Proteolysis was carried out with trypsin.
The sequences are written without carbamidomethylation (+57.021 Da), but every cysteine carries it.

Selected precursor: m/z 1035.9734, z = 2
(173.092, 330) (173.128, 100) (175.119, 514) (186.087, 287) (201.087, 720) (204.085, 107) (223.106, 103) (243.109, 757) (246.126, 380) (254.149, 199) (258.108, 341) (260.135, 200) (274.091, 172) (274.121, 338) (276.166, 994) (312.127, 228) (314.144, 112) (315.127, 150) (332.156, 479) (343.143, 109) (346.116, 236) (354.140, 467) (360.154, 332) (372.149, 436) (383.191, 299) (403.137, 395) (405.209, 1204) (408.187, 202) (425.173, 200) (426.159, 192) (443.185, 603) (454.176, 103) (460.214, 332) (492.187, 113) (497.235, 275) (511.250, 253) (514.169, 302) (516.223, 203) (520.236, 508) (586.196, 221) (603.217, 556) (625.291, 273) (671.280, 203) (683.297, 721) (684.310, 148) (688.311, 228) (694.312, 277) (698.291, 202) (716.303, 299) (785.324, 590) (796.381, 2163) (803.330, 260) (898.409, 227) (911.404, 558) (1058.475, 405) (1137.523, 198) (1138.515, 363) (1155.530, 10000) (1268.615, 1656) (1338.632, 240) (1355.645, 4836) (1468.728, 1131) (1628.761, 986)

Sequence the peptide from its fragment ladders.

The precursor, m/z 1035.9734 with charge state 2+, has neutral mass 2069.932 Da.

The y series is read from the C-terminus and starts from water plus a proton (19.018):
y1 175.119: +156.101 = R
y2 276.166: +101.047 = T
y3 405.209: +129.043 = E
y4 520.236: +115.027 = D
y5 683.297: +163.061 = Y
y6 796.381: +113.084 = L/I
y7 911.404: +115.023 = D
y8 1058.475: +147.071 = F
y9 1155.530: +97.055 = P
y10 1268.615: +113.085 = L/I
y11 1355.645: +87.030 = S
y12 1468.728: +113.083 = L/I
y13 1628.761: +160.033 = C(+57.02)
Step from the final y ion to the whole peptide (MH+): 442.18 = an unresolved gap

b series read N-terminus first; origin at a proton (1.007):
b2 201.087: +200.080 = a gap that could be A + E
b3 258.108: +57.021 = G
b4 315.127: +57.019 = G
b5 443.185: +128.058 = Q
b6 603.217: +160.032 = C(+57.02)
b7 716.303: +113.086 = L/I
b8 803.330: +87.027 = S

From these steps alone: [200.080]GGQCLSLPFDLYDETR. Any L could be I.

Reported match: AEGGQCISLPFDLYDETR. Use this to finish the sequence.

200.080: AE, 200.080 by calculation
Peptide mass: 2069.936 Da (calculated).

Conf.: 99%
Marked peaks: 173.09 a2 | 175.12 y1 | 186.09 int. GQ | 201.09 b2 | 243.11 int. GGQ | 246.13 int. CI-CO | 258.11 b3 | 274.12 int. CI | 276.17 y2 | 315.13 b4 | 346.12 int. GQC | 360.15 int. PFD | 372.15 int. EGGQ | 403.14 int. GGQC | 405.21 y3 | 425.17 b5-H2O | 426.16 b5-NH3 | 443.19 b5 | 520.24 y4 | 586.20 b6-NH3 | 603.22 b6 | 683.30 y5 | 688.31 a7 | 698.29 b7-H2O | 716.30 b7 | 785.32 b8-H2O | 796.38 y6 | 803.33 b8 | 898.41 b9-H2O | 911.40 y7 | 1058.48 y8 | 1137.52 y9-H2O | 1155.53 y9 | 1268.62 y10 | 1355.65 y11 | 1468.73 y12 | 1628.76 y13